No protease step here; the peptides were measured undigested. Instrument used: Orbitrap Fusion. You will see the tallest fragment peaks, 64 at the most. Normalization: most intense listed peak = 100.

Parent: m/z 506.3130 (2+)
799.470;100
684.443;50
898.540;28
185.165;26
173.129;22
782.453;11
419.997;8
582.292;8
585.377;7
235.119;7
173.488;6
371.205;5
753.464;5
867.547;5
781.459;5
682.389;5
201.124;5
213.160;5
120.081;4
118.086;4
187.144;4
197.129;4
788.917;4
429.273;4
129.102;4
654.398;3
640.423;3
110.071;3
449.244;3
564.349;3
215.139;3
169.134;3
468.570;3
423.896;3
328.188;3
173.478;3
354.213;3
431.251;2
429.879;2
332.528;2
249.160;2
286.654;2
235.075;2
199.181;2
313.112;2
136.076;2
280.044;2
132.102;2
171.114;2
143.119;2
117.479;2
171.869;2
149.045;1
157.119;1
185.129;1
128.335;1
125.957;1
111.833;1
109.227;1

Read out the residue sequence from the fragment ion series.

The precursor appears at m/z 506.3130 with charge 2+; its neutral mass is 1010.611 Da.

y series from the C-terminal end, starting value H2O + H+ (19.018):
y1 118.086: +99.068 = V
y ion 429.273: +311.187 = a stretch that the mass alone does not identify
y ion 585.377: +156.104 = R
y ion 684.443: +99.066 = V
y ion 799.470: +115.027 = D
y ion 898.540: +99.070 = V
Last y ion to whole peptide (MH+): 113.08 = L/I

b series, N-terminal end first, starting from the mass of a proton (1.007):
b2 213.160: +212.153 = a gap, perhaps L/I + V
b3 328.188: +115.028 = D
b ion 781.459: +453.271 = a stretch that the mass alone does not identify
Last b -> MH+ - H2O (whole peptide): 212.15 = a gap, perhaps L/I + V

The complement of y 429.273 lies 198.11 from b 781.459: a gap, perhaps P + T
The complement of y 118.086 lies 113.08 from b 781.459: L/I

These singly charged ions give only part of the sequence: LVDVR<gap 198.11>LV. I and L are not distinguished.

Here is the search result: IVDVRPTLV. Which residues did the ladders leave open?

- PT: calculated 198.100, observed 198.11
Whole peptide: calculated 1010.612 Da, measured 1010.611.

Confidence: 0.98
Matched peaks: {"y1": 118.086, "a2": 185.165, "internal TL-CO": 187.144, "internal TL-H2O": 197.129, "b2": 213.160, "internal TL": 215.139, "b3": 328.188, "internal DVR": 371.205, "y4": 429.273, "y5": 585.377, "y6": 684.443, "a7": 753.464, "b7": 781.459, "y7": 799.470, "y8": 898.540}